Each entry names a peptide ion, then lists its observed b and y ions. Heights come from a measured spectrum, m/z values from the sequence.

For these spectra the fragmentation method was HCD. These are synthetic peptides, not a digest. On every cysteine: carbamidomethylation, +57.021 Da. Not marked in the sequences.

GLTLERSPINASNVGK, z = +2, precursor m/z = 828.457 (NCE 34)
147.113	261	y1
171.113	140	b2
204.134	999	y2
272.160	212	b3
303.203	437	y3
385.245	25	b4
417.246	167	y4
427.740	31	b8 2+
484.282	29	b9 2+
504.278	189	y5
541.304	66	b10 2+
571.817	34	y11 2+
575.315	111	y6
576.822	211	b11 2+
620.338	55	b12 2+
636.339	23	y12 2+
670.388	211	b6
677.360	24	b13 2+
689.358	116	y7
726.894	46	b14 2+
755.405	23	b15 2+
757.420	230	b7
802.442	32	y8
899.495	98	y9
967.557	423	b9
986.527	56	y10
1081.600	301	b10
1142.628	44	y11
1152.637	195	b11
1239.669	185	b12
1271.670	39	y12
1353.712	469	b13
1384.754	35	y13
1452.781	121	b14
1485.802	36	y14
1509.802	74	b15

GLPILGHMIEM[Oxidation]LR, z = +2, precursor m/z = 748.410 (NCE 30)
171.113	16	b2
175.119	37	y1
268.166	145	b3
288.203	12	y2
381.250	154	b4
435.238	21	y3
473.236	50	y7 2+
494.334	52	b5
501.747	56	y8 2+
551.355	23	b6
558.289	172	y9 2+
564.281	39	y4
604.812	5	b11 2+
614.831	17	y10 2+
663.357	999	y11 2+
677.365	60	y5
688.414	27	b7
719.899	8	y12 2+
808.406	98	y6
819.455	20	b8
932.539	13	b9
945.464	96	y7
1002.486	287	y8
1061.581	7	b10
1115.570	129	y9
1228.654	27	y10
1325.707	30	y11

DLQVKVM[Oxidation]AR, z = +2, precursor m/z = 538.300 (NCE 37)
175.119	272	y1
229.118	999	b2
310.681	153	y5 2+
357.177	880	b3
360.215	108	y6 2+
393.191	227	y3
415.726	741	b7 2+
424.245	113	y7 2+
456.245	103	b4
480.787	156	y8 2+
492.260	612	y4
584.340	10	b5
620.355	815	y5
683.409	34	b6
719.423	546	y6
830.444	70	b7
847.482	188	y7
901.481	3	b8

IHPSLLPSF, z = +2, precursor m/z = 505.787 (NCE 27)
166.086	587	y1
251.150	232	b2
253.118	123	y2
350.171	815	y3
379.732	49	b7 2+
435.235	31	b4
463.255	33	y4
548.319	183	b5
661.403	999	b6
760.424	30	y7
845.488	245	b8

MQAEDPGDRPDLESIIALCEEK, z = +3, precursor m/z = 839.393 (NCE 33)
147.113	108	y1
260.106	547	b2
276.155	118	y2
331.143	186	b3
405.198	54	y3
565.229	208	y4
678.313	166	y5
749.350	251	y6
836.932	87	y14 2+
862.434	155	y7
971.483	999	y17 2+
975.518	63	y8
1028.996	91	y18 2+
1093.518	148	y19 2+
1129.036	266	y20 2+

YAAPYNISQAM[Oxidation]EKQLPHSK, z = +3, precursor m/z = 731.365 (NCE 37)
147.113	112	y1
234.145	148	y2
235.108	999	b2
306.145	89	b3
371.204	74	y3
468.257	650	y4
581.341	91	y5
700.354	122	y12 2+
709.399	77	y6
756.896	53	y13 2+
813.917	131	y14 2+
943.975	93	y16 2+
966.537	73	y8
1113.572	59	y9
1399.700	80	y12

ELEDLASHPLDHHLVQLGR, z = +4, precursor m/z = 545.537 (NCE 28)
175.119	203	y1
243.134	226	b2
411.751	301	y7 2+
473.283	166	y4
474.597	199	y12 3+
480.280	586	y8 2+
503.608	338	y13 3+
527.287	999	y14 3+
564.981	495	y15 3+
572.352	244	y5
603.324	755	y16 3+
642.862	931	y11 2+
646.338	686	y17 3+
679.323	76	b12 2+
685.436	253	y6
711.392	227	y12 2+
754.908	209	y13 2+
790.426	354	y14 2+

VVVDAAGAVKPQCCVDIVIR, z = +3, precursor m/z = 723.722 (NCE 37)
175.119	206	y1
199.144	659	b2
288.203	57	y2
298.213	24	b3
387.271	68	y3
413.239	44	b4
500.355	347	y4
615.382	70	y5
630.315	172	y10 2+
694.363	171	y11 2+
714.451	50	y6
743.897	23	y12 2+
807.926	28	y14 2+
843.445	50	y15 2+
874.482	53	y7
878.964	27	y16 2+
936.477	52	y17 2+
986.011	30	y18 2+
1034.512	106	y8
1162.571	46	y9
1259.624	999	y10
1387.719	150	y11
1486.787	34	y12

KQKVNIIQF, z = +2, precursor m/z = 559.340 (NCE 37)
166.086	690	y1
257.161	190	b2
294.145	353	y2
299.687	25	b5 2+
356.229	378	b6 2+
385.256	180	b3
407.229	23	y3
412.771	64	b7 2+
476.801	18	b8 2+
484.324	152	b4
598.367	355	b5
711.451	999	b6
824.535	478	b7
861.519	42	y7
952.594	47	b8
989.578	21	y8

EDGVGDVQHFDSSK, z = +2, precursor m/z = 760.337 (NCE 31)
147.113	167	y1
234.145	125	y2
245.077	99	b2
302.098	470	b3
321.177	331	y3
401.167	93	b4
436.204	199	y4
531.746	28	y9 2+
560.257	294	y10 2+
573.215	27	b6
583.272	363	y5
609.791	138	y11 2+
638.302	390	y12 2+
672.284	23	b7
695.815	126	y13 2+
720.331	555	y6
800.342	26	b8
848.390	223	y7
937.401	73	b9
947.458	335	y8
1062.485	154	y9
1084.469	59	b10
1119.506	999	y10
1199.496	82	b11
1218.575	83	y11
1275.596	75	y12

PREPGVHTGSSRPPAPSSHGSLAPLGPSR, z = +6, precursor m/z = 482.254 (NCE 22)
175.119	22	y1
180.106	159	y3 2+
192.106	26	b3 2+
208.616	141	y4 2+
240.632	9	b4 2+
258.473	12	b7 3+
262.151	61	y2
265.158	10	y5 2+
292.156	13	b8 3+
313.685	664	y6 2+
349.203	76	y7 2+
359.204	376	y3
383.204	21	b3
387.206	70	b7 2+
416.225	999	y4
437.730	16	b8 2+
466.241	21	b9 2+
509.599	21	b15 3+
529.309	226	y5
537.278	116	b5
599.971	21	b18 3+
626.362	607	y6
633.333	45	y13 2+
636.346	26	b6
672.352	14	y21 3+
693.675	22	b21 3+
697.399	70	y7
731.370	15	b22 3+
755.049	42	b23 3+
810.483	14	y8

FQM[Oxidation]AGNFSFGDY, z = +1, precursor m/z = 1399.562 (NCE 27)
182.081	21	y1
276.134	362	b2
297.108	43	y2
354.130	62	y3
423.170	588	b3
494.207	364	b4
501.198	336	y4
551.228	256	b5
588.230	245	y5
665.271	625	b6
735.298	250	y6
812.340	999	b7
849.341	123	y7
899.372	361	b8
906.363	181	y8
977.400	262	y9
1046.440	272	b9
1103.462	83	b10
1124.435	231	y10
1218.488	185	b11
1252.494	25	y11